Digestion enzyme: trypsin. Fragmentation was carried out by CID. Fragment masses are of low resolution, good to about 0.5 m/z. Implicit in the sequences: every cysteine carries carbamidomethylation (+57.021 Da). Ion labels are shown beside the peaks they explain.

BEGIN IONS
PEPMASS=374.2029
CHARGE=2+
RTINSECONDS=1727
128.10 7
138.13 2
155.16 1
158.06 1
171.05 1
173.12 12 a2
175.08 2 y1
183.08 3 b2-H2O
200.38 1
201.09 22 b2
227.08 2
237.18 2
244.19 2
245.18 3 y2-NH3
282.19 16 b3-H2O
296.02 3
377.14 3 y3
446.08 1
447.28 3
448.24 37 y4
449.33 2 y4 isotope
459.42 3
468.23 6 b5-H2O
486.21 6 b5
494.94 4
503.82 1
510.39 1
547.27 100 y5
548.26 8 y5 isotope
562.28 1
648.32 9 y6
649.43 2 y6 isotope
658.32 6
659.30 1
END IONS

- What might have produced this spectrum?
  {"VTVADSR": 0.99}